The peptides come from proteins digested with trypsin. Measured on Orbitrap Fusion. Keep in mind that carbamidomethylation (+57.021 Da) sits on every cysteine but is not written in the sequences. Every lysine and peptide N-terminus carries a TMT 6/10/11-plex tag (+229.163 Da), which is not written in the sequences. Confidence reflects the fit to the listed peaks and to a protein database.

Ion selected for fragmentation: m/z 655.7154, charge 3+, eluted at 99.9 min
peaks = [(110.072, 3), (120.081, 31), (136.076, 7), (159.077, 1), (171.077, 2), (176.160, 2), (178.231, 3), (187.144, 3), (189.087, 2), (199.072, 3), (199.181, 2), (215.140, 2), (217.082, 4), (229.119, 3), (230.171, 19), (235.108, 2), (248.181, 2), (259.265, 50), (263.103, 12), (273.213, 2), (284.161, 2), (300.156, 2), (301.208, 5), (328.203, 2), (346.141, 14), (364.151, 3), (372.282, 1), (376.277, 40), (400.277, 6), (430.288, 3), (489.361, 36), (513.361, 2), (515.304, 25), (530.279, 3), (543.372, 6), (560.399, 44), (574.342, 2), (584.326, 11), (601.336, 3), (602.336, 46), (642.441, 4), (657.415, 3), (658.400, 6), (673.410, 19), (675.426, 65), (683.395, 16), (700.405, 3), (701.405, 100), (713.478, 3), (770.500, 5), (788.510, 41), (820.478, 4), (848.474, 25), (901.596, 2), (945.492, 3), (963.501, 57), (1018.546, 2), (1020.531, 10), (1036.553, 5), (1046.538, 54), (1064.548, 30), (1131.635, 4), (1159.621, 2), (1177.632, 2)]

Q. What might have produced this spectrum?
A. AVDSVFDTILDALK 0.99

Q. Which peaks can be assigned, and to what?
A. 376.277 = y1, 489.361 = y2, 560.399 = y3, 675.426 = y4, 788.510 = y5, 901.596 = y6, 301.208 = b1, 400.277 = b2, 515.304 = b3, 602.336 = b4, 701.405 = b5, 848.474 = b6, 963.501 = b7, 1064.548 = b8, 1177.632 = b9, 543.372 = y3-NH3, 657.415 = y4-H2O, 658.400 = y4-NH3, 770.500 = y5-H2O, 584.326 = b4-H2O, 683.395 = b5-H2O, 945.492 = b7-H2O, 1046.538 = b8-H2O, 1159.621 = b9-H2O, 273.213 = a1, 372.282 = a2, 574.342 = a4, 673.410 = a5, 820.478 = a6, 1036.553 = a8, 187.144 = internal TI-CO, 189.087 = internal DT-CO, 199.072 = internal DT-H2O, 215.140 = internal TI, 217.082 = internal DT, 229.119 = internal LD, 235.108 = internal FD-CO, 263.103 = internal FD, 300.156 = internal LDA, 346.141 = internal FDT-H2O, 364.151 = internal FDT, 120.081 = imm F, 230.171 = whole tag

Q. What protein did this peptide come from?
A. DNA-binding protein HU 1 (hbs, P08821), residues 24 to 37.

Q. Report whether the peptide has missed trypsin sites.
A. No missed sites.

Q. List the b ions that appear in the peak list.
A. b1, b2, b3, b4, b5, b6, b7, b8 and b9.

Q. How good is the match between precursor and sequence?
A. Error +0.4 ppm vs. calculated m/z 655.7151.